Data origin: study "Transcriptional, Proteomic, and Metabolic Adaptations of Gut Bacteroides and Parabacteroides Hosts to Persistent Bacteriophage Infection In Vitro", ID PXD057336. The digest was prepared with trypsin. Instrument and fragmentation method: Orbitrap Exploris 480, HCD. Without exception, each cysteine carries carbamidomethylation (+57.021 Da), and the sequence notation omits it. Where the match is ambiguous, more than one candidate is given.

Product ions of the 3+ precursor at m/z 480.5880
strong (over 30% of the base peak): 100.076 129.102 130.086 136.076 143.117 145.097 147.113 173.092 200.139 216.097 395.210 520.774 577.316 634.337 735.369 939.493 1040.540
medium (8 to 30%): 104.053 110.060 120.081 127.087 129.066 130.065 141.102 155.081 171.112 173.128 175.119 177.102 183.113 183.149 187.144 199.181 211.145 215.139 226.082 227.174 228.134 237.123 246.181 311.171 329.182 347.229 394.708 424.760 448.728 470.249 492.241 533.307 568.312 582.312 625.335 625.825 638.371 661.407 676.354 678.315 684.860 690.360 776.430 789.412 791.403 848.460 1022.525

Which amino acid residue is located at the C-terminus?
K = lysine.

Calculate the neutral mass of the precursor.
Result 1438.742 Da; calc: (m/z − 1.00728) × 3.

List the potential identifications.
ATNLTYDKWTVK - high

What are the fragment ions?
a2 = 145.10, y1 = 147.11, y8 = 1040.54, internal-NL-CO = 200.14, y1-H2O = 129.10, y7 = 939.49, y8++ = 520.77, b2 = 173.09, y9++ = 577.32, y10++ = 634.34, internal-TN = 216.10, imm. Y = 136.08, y1-NH3 = 130.09, y6 = 776.43, y10-NH3++ = 625.83, y11++ = 684.86, internal-NL = 228.13, y4 = 533.31, y5 = 661.41, b2-H2O = 155.08, y7++ = 470.25, internal-TNL = 329.18, y2 = 246.18, y11-NH3++ = 676.35, y10-H2O++ = 625.34, internal-LT = 215.14, y3 = 347.23, internal-NLTY = 492.24, y9-H2O++ = 568.31, internal-LT-CO = 187.14, internal-TNL-H2O = 311.17, y8-H2O = 1022.53

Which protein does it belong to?
DUF4988 domain-containing protein (DWX27_08200, A0A412P9Z9, Bacteroides intestinalis), residues 204 to 215; the same sequence is also encoded elsewhere (other genes: 2).